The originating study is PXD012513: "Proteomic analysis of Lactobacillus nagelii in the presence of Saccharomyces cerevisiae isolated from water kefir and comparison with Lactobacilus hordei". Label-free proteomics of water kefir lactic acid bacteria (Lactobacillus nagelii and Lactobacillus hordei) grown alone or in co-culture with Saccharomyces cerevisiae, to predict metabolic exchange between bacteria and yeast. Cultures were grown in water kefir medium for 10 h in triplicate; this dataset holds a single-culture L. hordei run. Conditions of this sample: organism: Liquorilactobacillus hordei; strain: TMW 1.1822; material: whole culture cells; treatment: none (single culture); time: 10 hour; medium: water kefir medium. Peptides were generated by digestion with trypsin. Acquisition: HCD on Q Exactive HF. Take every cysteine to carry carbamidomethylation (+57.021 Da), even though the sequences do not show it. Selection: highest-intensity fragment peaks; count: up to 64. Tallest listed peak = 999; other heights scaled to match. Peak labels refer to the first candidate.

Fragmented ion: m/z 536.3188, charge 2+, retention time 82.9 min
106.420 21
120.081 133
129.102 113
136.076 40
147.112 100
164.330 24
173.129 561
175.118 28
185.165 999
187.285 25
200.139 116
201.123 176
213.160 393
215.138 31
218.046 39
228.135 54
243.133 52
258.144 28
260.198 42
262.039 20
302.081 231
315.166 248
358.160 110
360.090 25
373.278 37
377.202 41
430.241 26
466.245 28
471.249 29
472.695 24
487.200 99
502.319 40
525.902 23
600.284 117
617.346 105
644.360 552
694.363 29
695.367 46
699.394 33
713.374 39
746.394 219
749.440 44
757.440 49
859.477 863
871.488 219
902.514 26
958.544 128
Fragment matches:
y(1)	147.112
y(2)	260.198
y(3)	373.278
y(4)	502.319
y(5)	617.346
y(6)	746.394
y(7)	859.477
y(7)^2	430.241
y(8)	958.544
b(2)	213.160
y(1)-H2O	129.102
a(2)	185.165
int(LE-CO)	215.138
int(LE)	243.133
int(LED)	358.160
int(LEDE)	487.200
Suggested sequence: LVLEDELIK
Conf.: 99%
Modifications: none; Elemental formula: C49H86N10O16; Theoretical neutral mass: 1070.6223 Da; Share of listed intensity explained: 52%; Cleavages seen: 8 of 8; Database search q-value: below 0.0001; Source protein: NADH dehydrogenase (BSQ49_00900, A0A3S6QM65); Position in protein: 129-137; Organism: Liquorilactobacillus hordei; Neutral mass: 1070.623 Da; Residues the ladder does not order: none